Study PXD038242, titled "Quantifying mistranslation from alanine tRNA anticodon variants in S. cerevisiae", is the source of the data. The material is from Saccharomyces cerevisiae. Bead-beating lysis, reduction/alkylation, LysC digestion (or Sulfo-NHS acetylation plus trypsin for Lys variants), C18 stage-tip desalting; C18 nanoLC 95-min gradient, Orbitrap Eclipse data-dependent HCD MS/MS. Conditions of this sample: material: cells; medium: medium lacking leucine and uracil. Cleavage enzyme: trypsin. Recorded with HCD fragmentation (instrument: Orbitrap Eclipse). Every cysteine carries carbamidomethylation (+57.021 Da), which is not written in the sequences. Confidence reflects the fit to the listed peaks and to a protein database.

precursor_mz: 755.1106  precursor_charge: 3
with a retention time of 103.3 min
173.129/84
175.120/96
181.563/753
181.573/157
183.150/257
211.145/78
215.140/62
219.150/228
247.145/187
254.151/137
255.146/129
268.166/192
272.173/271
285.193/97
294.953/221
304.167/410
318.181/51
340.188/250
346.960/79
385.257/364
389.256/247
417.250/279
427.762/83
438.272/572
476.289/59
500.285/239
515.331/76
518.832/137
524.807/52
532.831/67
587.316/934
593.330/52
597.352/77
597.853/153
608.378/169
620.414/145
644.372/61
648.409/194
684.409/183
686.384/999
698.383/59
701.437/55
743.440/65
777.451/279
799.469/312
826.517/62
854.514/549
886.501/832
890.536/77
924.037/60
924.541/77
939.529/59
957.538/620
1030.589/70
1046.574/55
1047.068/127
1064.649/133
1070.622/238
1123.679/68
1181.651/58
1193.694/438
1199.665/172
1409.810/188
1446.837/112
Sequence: FVGLPK[Acetyl]K[Acetyl]PIEIASLVSDIPR (prob. 60%)
Measured neutral mass: 2262.310 Da
Marked peaks: {"175.120": "y1", "183.150": "int LP-CO", "211.145": "int LP", "219.150": "a2", "247.145": "b2", "255.146": "y2-NH3", "268.166": "int PK[Acetyl]", "272.173": "y2", "304.167": "b3", "340.188": "int PIE", "385.257": "y3", "389.256": "a4", "417.250": "b4", "427.762": "b7++", "438.272": "int PK[Acetyl]K[Acetyl]", "476.289": "b8++", "500.285": "y4", "532.831": "b9++", "587.316": "y5", "597.352": "b10++", "648.409": "int PK[Acetyl]K[Acetyl]PI", "684.409": "b6", "686.384": "y6", "777.451": "int PK[Acetyl]K[Acetyl]PIE", "799.469": "y7", "826.517": "a7", "854.514": "b7", "886.501": "y8", "924.037": "y16++", "924.541": "y16++ 13C", "939.529": "y9-H2O", "957.538": "y9", "1064.649": "b9", "1070.622": "y10", "1181.651": "y11-H2O", "1193.694": "b10", "1199.665": "y11", "1409.810": "y13", "1446.837": "b13-H2O"}